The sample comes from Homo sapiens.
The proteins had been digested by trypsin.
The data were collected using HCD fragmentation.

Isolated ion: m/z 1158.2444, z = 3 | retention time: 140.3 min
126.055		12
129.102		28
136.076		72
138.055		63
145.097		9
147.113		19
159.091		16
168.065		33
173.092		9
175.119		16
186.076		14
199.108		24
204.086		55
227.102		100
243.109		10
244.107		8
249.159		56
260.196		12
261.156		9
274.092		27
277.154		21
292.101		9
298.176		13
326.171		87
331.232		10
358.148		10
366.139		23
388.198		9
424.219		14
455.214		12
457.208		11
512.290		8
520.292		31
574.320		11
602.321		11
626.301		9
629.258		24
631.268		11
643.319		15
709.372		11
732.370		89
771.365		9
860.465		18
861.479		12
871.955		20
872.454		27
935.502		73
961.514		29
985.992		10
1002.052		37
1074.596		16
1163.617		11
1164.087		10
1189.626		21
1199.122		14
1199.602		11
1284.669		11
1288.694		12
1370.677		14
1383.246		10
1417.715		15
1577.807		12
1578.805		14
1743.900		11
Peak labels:
  175.12 y1 +R
  520.29 y4 +MTI
  732.37 y6 +PD
  860.47 y7 +K
  961.51 y8 +T
  1074.60 y9 +I
  1189.63 y10 +D
  1288.69 y11 +V
  709.37 y12++ +E
  871.96 y15++ +PEV
  985.99 y17++ +NN
  1164.09 y20++ +N[Deamidated]QI
  1199.60 y21++ +A
  1284.67 y23++ +GL
  1370.68 y25++ +GD
  277.15 b2 +YL
  602.32 b5 +PEV
  249.16 a2
  574.32 a5
  326.17 PEV internal
  455.21 PEVE internal
  457.21 PEVM internal
  629.26 PEVMGD internal
  136.08 immonium Y
  872.45 y15++ 13C
Candidate peptides:
  YLPEVMGDGLAN[Deamidated]QINNPEVEVDITKPDMTIR | 0.45
  YLPEVMGDGLANQ[Deamidated]INNPEVEVDITKPDMTIR | 0.25
  YLPEVMGDGLANQIN[Deamidated]NPEVEVDITKPDMTIR | 0.05
  YLPEVMGDGLANQINNPEVEVDITKPDMTIR selected as M+1 | 0.05
  something unlisted | 0.20
From protein: Glypican-1 (GPC1, P35052); Position in protein: 424-454; Taxon: Homo sapiens; Observed mass: 3471.711 Da